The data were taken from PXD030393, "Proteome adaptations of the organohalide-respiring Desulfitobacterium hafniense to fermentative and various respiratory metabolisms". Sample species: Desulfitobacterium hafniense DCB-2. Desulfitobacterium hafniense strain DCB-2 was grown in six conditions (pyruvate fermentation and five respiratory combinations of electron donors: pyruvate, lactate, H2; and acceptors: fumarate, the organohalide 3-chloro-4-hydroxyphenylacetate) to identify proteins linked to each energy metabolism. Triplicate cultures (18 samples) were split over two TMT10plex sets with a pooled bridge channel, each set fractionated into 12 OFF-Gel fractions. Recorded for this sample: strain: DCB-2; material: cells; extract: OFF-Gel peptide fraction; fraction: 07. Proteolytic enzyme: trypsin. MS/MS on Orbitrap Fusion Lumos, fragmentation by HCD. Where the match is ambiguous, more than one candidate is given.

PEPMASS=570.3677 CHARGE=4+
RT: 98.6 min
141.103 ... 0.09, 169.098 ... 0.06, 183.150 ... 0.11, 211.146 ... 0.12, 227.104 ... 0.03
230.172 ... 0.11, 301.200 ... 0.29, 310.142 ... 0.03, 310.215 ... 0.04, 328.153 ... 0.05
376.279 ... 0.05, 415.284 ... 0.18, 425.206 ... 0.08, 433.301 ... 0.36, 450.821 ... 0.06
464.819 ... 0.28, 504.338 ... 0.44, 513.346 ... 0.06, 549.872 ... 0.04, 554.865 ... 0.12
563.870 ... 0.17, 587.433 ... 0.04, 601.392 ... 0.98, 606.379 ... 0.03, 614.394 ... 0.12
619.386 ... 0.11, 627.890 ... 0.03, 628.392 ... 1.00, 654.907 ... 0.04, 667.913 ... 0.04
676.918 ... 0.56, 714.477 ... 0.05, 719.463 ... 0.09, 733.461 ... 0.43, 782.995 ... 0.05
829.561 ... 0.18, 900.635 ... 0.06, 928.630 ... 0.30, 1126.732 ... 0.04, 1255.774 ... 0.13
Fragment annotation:
141.10	internal PA-CO
169.10	internal PA
183.15	internal PL-CO
211.15	internal PL
227.10	internal EP
230.17	tag ion
301.20	y4^2
310.14	internal PTE-H2O
310.22	internal PLV
328.15	internal PTE
376.28	y1
415.28	b3^2
425.21	internal PTEP
433.30	y2
464.82	b4^2
504.34	y3
513.35	b5^2
554.87	b6-H2O^2
563.87	b6^2
587.43	b1
601.39	y4
619.39	b7-H2O^2
628.39	b7^2
667.91	b8-H2O^2
676.92	b8^2
714.48	y5
733.46	b9^2
783.00	b10^2
829.56	b3
900.64	a4
928.63	b4
1126.73	b6
1255.77	b7
Leading candidate: [TMT6plex]-K[TMT6plex]LEVPTEPLVIPAGK[TMT6plex], 0.99
Formula: C98[13C]12H187N20[15N]3O27 | Share of listed intensity explained: 94% | Bond coverage: 13 of 14 | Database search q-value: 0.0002 | Protein's organism: Desulfitobacterium hafniense